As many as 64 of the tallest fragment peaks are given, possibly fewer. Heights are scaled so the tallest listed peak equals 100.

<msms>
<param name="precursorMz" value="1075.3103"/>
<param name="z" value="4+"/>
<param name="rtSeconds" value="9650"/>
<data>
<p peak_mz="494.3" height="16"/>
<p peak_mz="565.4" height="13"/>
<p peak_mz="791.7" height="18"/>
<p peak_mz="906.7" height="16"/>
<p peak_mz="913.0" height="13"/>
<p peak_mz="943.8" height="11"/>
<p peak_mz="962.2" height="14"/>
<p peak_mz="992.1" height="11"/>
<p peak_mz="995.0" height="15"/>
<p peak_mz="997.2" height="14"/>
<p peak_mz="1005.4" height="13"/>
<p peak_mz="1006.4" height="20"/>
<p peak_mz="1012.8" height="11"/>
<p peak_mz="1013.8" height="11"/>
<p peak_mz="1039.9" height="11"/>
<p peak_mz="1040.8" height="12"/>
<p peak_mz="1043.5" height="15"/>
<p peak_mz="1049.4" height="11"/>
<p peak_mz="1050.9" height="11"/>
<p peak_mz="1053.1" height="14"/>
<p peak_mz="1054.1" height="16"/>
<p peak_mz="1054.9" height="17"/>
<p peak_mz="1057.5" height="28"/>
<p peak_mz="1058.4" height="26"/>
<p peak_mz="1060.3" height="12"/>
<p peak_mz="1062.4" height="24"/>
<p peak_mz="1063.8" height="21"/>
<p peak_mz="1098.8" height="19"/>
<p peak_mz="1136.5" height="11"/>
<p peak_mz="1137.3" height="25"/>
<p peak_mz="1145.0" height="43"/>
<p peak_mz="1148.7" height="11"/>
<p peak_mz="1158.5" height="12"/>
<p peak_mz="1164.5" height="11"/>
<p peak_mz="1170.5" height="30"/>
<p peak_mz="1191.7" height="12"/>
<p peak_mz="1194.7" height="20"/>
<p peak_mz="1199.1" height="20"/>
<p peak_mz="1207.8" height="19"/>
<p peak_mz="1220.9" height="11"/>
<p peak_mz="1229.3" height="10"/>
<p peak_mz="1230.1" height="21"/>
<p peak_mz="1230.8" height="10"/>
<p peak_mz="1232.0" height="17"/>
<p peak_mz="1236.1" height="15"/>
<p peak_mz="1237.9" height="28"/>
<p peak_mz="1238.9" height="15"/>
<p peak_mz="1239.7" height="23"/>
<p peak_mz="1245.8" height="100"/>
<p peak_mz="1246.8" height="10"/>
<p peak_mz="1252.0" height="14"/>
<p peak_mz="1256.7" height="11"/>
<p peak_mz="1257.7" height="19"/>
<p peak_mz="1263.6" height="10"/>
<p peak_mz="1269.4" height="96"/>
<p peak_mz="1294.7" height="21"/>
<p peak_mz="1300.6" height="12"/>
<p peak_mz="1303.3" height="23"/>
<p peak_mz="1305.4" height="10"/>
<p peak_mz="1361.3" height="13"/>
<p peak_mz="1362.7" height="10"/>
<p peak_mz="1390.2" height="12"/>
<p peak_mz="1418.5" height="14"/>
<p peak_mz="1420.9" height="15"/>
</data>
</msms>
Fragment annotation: nothing assigned
Proposed peptide: not identified
Neutral mass: 4297.212 Da

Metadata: organism=Magallana gigas. Sample conditions: material: gill mitochondria; extract: phosphoprotein-enriched mitochondrial proteins. Proteolysis: trypsin. Fragment ions were generated by CID. Fragment tolerance: 0.5 m/z.